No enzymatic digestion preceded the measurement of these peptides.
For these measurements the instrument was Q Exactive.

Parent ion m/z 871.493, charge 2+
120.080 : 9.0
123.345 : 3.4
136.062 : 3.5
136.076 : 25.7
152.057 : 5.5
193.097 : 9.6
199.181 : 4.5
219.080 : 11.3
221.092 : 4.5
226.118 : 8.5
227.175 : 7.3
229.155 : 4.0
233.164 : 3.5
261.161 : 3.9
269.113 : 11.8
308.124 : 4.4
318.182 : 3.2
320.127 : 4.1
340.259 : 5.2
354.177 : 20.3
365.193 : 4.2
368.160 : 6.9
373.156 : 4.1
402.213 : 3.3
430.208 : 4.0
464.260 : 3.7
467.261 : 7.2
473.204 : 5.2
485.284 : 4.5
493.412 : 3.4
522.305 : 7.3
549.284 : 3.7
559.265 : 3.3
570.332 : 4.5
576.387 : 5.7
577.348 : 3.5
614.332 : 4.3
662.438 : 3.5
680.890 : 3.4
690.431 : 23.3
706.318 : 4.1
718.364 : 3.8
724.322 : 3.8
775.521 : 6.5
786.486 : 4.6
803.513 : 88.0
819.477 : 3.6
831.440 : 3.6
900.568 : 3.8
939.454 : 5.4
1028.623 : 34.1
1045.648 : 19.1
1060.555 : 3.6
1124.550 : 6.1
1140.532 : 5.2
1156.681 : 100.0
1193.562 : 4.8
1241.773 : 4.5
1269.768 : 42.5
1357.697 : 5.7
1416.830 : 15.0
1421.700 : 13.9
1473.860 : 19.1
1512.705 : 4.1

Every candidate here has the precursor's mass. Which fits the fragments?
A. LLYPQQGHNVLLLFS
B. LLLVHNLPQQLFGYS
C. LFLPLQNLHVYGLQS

Answer: B, LLLVHNLPQQLFGYS. Matches among the b and y ions: 1 for A, 14 for B and 2 for C.

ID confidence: almost certain, 99%
Fragment annotation: 120.080 -> imm F | 136.076 -> imm Y | 193.097 -> GY-28 internal | 199.181 -> a2 | 221.092 -> GY internal | 226.118 -> PQ internal | 227.175 -> b2 | 233.164 -> LF-28 internal | 261.161 -> LF internal | 269.113 -> y2 | 308.124 -> y3-18 | 318.182 -> LFG internal | 340.259 -> b3 | 354.177 -> PQQ internal | 365.193 -> HNL internal | 368.160 -> FGY internal | 464.260 -> LVHN internal | 467.261 -> LPQQ internal | 473.204 -> y4 | 570.332 -> b10-17^2 | 576.387 -> b5 | 614.332 -> PQQLF internal | 662.438 -> a6 | 690.431 -> b6 | 775.521 -> a7 | 786.486 -> b7-17 | 803.513 -> b7 | 900.568 -> b8 | 939.454 -> y8 | 1028.623 -> b9 | 1156.681 -> b10 | 1241.773 -> a11 | 1269.768 -> b11 | 1416.830 -> b12 | 1473.860 -> b13